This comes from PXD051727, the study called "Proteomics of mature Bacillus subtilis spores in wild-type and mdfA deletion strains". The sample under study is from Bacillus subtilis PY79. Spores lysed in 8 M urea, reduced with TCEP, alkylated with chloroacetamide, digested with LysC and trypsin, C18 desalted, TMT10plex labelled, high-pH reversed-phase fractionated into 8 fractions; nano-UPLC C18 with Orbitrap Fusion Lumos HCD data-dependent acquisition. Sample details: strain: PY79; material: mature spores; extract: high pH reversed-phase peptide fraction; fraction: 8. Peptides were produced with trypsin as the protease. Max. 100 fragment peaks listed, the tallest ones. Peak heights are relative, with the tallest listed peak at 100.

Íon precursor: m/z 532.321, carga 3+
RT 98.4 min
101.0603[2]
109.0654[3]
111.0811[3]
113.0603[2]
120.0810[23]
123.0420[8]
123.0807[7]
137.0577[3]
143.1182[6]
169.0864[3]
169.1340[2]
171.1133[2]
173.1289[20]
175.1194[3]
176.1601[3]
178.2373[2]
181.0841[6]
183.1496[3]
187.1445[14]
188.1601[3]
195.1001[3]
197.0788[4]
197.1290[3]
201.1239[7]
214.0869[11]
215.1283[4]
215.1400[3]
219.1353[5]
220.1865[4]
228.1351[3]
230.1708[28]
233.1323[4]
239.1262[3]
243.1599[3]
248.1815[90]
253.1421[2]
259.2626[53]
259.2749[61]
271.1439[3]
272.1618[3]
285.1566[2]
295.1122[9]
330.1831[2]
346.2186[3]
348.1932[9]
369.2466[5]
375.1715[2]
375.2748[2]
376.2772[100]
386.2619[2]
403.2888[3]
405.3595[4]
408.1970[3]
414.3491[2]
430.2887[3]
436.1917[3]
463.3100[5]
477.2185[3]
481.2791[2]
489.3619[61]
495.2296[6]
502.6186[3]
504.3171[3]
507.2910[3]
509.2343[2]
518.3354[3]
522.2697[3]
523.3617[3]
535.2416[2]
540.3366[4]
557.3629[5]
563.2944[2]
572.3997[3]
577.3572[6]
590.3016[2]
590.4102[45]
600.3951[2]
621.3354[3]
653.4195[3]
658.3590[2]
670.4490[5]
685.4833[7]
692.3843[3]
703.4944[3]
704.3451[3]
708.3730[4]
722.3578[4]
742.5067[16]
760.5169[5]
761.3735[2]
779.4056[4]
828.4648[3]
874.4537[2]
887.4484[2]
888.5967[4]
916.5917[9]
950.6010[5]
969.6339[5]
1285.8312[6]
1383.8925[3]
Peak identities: 120.08 F immonium | 173.13 a2 | 201.12 b2 | 228.14 internal IGG | 230.17 intact tag | 272.16 internal GLT | 285.16 internal GGLG | 330.18 b3-H2O | 348.19 b3 | 375.17 internal M(ox)IGG | 376.28 y1 | 408.20 internal LFM(ox) | 477.22 b4-H2O | 489.36 y2 | 495.23 b4 | 572.40 y3-H2O | 590.30 b5-H2O | 590.41 y3 | 658.36 b7-CH4SO | 685.48 y4-H2O | 703.49 y4 | 704.35 b7-H2O | 722.36 b7 | 742.51 y5-H2O | 760.52 y5 | 828.46 b9-CH4SO | 874.45 b9-H2O | 969.63 y8-H2O
Best hit: SLFM(ox)IGGLGLTLK(tmt)
Reliability: secure, 99%
Other possibilities: none
Mods: oxidation on M4 and a TMT 6/10/11-plex tag on K13; Chemical formula: C71[13C]4H128N15[15N]O19S; Calculated monoisotopic mass: 1593.9367 Da; Explained intensity: 44%; Backbone bonds with an ion: 9 of 12; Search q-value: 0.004; Protein match: NADH dehydrogenase-like protein YumB (yumB, O05267); Position in protein: 387-399; Organism: Bacillus subtilis; Observed mass: 1593.941 Da; Order taken from the database: S1-L2, I5-G7